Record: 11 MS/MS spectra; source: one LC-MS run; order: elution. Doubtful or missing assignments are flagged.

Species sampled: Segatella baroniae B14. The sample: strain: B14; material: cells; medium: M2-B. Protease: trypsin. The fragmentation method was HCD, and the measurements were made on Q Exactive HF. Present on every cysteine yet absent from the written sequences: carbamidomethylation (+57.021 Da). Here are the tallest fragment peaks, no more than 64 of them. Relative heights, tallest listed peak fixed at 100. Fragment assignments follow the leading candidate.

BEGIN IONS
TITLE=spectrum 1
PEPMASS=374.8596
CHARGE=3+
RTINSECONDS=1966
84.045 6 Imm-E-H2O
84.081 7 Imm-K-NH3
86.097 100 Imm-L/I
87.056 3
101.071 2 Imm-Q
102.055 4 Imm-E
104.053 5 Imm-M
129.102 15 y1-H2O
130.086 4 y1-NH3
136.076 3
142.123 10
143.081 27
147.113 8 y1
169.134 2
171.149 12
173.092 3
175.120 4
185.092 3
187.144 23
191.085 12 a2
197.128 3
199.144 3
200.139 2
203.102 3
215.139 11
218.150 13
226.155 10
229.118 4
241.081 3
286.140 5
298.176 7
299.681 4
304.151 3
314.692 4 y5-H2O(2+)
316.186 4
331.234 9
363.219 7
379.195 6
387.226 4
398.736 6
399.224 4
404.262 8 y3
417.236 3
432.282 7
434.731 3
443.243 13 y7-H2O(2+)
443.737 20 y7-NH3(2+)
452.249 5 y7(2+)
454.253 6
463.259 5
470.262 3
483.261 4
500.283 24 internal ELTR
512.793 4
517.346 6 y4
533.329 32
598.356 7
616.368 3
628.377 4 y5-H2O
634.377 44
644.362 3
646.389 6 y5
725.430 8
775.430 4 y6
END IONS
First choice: SMQEELTRK at M+1
How sure: almost certain, 99%
Elemental formula: C45H80N14O17S
Monoisotopic mass: 1120.5547 Da
Order not fixed by the main ion series: S1-M2, T7-R8

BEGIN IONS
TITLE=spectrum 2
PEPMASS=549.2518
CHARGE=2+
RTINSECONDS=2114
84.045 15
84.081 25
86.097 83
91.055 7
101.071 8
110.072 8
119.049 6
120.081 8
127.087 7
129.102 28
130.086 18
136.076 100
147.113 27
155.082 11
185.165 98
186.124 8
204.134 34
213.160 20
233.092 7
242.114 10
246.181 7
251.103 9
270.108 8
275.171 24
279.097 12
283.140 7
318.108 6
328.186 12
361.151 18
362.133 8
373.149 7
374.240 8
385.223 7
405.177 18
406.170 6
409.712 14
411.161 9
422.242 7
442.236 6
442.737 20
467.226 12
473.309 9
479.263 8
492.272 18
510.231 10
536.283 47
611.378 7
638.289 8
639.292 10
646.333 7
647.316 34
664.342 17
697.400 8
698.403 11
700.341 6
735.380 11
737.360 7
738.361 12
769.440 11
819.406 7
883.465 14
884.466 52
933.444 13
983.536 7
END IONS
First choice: unassigned

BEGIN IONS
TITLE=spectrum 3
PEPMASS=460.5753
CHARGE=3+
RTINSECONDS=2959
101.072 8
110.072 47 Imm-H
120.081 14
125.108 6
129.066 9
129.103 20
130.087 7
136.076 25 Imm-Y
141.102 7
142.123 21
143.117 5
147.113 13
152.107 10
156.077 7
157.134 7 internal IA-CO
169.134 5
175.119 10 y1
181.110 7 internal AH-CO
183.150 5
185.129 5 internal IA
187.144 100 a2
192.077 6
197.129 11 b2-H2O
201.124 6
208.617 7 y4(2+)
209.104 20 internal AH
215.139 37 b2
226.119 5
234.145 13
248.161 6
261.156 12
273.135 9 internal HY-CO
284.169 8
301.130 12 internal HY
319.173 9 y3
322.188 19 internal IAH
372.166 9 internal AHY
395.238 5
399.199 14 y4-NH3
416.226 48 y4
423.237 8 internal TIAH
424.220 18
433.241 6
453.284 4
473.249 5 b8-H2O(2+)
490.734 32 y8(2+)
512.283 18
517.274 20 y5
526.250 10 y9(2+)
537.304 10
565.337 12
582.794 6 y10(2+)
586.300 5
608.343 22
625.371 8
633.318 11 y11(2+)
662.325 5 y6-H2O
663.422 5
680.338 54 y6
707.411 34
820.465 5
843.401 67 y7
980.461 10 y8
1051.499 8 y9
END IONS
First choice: LTIAHYYTPSGR at M+1
How sure: almost certain, 99%
Elemental formula: C63H95N17O18
Monoisotopic mass: 1377.7041 Da
Order not fixed by the main ion series: S10-G11

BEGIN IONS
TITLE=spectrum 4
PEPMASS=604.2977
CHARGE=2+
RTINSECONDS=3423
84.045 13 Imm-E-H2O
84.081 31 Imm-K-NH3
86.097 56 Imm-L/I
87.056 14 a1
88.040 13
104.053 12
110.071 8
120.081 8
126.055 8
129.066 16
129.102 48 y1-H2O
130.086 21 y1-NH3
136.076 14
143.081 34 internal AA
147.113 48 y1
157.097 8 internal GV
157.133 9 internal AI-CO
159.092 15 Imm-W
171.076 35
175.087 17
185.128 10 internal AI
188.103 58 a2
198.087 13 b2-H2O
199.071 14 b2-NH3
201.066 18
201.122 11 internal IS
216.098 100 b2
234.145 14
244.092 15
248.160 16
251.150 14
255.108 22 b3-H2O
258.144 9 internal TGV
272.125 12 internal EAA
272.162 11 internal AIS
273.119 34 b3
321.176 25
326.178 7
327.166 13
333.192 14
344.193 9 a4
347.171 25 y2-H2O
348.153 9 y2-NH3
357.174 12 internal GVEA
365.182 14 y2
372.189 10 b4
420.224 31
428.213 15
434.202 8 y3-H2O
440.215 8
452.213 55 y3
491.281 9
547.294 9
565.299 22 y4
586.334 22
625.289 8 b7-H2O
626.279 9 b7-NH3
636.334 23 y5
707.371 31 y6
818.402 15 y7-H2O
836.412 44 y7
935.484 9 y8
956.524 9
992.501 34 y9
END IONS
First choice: NTGVEAAISW(+31.99)K
How sure: highly likely, 90%
Elemental formula: C52H82N14O19
Monoisotopic mass: 1206.5881 Da
Error: -6.0 ppm
Order not fixed by the main ion series: N1-T2

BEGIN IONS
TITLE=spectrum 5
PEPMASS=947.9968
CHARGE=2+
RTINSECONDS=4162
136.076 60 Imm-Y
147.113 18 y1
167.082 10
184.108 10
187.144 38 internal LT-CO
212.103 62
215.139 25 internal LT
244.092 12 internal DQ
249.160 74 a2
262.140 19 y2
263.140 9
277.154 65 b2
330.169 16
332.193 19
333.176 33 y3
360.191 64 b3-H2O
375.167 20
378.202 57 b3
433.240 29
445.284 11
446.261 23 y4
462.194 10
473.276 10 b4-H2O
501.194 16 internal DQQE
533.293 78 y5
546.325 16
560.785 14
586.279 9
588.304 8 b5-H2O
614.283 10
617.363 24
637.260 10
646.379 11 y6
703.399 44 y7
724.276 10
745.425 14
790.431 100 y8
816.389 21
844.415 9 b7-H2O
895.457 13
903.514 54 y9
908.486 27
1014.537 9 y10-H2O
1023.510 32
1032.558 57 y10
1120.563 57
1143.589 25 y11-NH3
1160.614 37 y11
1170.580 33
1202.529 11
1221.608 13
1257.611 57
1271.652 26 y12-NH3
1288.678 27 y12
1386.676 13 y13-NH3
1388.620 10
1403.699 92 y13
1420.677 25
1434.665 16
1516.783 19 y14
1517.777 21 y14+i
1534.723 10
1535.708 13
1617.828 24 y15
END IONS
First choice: YLTIDQQEISGISLADK at M+1
How sure: almost certain, 99%
Elemental formula: C83H136N20O30
Monoisotopic mass: 1892.9731 Da
Order not fixed by the main ion series: Y1-L2

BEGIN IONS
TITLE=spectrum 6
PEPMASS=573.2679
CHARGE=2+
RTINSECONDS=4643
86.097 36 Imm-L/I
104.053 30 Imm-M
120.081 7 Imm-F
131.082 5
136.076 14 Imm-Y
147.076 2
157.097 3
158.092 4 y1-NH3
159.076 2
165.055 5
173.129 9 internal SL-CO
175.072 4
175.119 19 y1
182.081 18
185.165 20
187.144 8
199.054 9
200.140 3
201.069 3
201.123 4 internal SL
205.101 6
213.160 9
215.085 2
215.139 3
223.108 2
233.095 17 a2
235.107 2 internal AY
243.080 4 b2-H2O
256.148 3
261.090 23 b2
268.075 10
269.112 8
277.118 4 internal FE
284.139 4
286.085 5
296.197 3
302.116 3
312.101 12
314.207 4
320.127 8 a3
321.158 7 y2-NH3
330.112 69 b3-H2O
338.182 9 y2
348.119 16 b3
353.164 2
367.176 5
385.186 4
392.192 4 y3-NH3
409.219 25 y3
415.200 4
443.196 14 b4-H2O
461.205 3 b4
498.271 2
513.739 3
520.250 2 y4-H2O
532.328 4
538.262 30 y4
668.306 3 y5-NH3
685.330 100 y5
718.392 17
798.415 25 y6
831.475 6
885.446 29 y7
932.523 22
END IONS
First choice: (+27.99)-TMSLFEAYR
How sure: highly likely, 90%
Elemental formula: C51H76N12O16S
Monoisotopic mass: 1144.5223 Da
Error: -0.9 ppm
Order not fixed by the main ion series: T1-M2

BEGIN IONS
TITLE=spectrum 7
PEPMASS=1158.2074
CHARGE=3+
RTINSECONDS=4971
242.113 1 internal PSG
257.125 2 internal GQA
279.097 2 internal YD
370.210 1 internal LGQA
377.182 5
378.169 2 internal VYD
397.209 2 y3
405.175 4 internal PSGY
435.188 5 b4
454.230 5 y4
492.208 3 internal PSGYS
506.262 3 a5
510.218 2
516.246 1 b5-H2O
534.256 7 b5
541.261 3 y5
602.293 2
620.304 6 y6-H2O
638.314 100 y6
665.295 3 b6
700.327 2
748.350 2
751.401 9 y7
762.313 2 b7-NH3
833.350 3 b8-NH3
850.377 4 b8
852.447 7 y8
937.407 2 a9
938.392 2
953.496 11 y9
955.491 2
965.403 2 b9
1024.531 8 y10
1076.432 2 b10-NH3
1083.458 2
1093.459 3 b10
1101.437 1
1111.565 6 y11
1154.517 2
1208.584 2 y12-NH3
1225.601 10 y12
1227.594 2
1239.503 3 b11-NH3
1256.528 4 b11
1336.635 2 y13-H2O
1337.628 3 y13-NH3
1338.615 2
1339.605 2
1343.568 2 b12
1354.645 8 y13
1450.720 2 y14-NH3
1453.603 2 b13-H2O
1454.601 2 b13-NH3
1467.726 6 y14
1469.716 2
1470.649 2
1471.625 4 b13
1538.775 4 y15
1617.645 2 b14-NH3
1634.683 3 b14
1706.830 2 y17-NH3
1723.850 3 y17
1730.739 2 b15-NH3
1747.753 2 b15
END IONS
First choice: GVYDVMNADQYSQYLGQALENSATTIPSGYSK at M+2
How sure: almost certain, 99%
Elemental formula: C151H228N38O54S
Monoisotopic mass: 3469.5984 Da
Order not fixed by the main ion series: G1-D4, N7-A8, G16-Q17, Y30-K32

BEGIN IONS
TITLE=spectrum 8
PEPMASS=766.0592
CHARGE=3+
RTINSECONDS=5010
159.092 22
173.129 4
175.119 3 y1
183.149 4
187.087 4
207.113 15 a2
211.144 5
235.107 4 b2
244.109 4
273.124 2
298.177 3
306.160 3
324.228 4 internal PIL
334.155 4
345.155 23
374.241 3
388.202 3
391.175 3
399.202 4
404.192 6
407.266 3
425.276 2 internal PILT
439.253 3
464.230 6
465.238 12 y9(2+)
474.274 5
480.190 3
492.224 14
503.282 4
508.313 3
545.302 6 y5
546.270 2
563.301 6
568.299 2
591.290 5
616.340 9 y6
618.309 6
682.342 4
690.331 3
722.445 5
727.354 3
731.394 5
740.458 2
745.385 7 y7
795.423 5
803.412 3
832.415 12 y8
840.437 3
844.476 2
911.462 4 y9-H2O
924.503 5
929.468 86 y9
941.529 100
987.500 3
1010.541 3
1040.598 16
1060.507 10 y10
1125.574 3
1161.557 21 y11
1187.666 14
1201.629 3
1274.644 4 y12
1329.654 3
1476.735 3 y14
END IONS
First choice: SFGGM(+15.99)PILTTITMPSEAAGIER at M+1
How sure: less likely, 35%
Close rivals: SFGGMPILTTITM(+15.99)PSEAAGIER at M+1 [less likely, 35%]; SFGGMP(+15.99)ILTTITMPSEAAGIER at M+1 [less likely, 15%]

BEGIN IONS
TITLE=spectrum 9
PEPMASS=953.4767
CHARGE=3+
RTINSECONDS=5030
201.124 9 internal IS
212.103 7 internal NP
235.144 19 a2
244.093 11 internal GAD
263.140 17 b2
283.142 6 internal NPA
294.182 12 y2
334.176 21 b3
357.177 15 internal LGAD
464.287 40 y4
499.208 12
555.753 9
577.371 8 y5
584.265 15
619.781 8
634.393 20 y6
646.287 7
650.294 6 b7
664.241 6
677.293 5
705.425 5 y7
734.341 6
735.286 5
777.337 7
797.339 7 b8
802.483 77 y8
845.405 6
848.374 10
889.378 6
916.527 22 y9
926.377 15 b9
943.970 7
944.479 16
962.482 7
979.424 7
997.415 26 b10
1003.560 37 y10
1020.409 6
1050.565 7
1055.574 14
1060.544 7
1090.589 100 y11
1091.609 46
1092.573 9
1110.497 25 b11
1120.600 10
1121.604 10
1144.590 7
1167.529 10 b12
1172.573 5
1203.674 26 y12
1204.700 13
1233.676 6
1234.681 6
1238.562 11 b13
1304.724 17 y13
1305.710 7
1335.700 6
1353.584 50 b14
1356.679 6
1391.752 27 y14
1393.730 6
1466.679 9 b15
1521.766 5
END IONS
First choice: YVAMGGAM(+15.99)EALGADISTISSNPAGIGLFK at M+1
How sure: highly likely, 95%
Elemental formula: C125H201N31O41S2
Monoisotopic mass: 2856.4038 Da
Order not fixed by the main ion series: Y1-V2, M4-A7, G26-L27, F28-K29

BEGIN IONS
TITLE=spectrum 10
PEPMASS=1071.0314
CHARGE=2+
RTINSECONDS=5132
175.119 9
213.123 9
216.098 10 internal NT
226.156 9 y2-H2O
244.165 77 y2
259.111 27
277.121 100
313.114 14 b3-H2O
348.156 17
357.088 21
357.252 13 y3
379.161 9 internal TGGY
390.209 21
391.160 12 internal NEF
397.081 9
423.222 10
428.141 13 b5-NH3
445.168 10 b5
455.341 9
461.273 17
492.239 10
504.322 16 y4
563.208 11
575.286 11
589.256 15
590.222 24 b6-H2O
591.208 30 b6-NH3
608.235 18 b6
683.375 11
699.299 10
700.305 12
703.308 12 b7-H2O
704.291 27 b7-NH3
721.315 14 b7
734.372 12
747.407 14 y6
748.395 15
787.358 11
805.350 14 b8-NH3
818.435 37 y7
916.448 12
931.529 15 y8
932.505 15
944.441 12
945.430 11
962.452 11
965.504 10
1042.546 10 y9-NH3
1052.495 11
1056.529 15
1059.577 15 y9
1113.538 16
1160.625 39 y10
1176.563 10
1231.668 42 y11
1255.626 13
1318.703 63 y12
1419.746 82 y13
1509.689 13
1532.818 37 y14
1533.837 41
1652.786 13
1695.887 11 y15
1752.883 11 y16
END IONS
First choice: DNTGGYLTSATQIANEFLPK at M+1
How sure: almost certain, 99%
Elemental formula: C94H146N24O33
Monoisotopic mass: 2139.0484 Da
Order not fixed by the main ion series: D1-G4, N15-E16, P19-K20

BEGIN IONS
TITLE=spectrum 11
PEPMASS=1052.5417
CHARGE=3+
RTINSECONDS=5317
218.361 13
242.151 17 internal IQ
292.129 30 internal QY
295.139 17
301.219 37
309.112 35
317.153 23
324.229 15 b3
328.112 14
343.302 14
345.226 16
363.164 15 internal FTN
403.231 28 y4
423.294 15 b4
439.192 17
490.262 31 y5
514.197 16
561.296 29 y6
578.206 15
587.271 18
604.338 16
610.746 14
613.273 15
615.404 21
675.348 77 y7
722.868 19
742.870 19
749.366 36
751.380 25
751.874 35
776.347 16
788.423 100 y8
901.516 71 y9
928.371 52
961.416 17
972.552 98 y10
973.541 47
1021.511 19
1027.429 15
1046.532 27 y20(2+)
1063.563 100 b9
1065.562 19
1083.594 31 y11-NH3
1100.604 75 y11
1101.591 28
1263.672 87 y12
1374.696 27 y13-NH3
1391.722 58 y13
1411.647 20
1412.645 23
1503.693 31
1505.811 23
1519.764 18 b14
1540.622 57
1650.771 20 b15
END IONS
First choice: LPLVFFTNMPTNSGMIQYQAIINASNAAK at M+1
How sure: almost certain, 99%
Elemental formula: C142H224N36O41S2
Monoisotopic mass: 3153.5991 Da
Order not fixed by the main ion series: L1-L3, F5-M9, P10-G14, N26-K29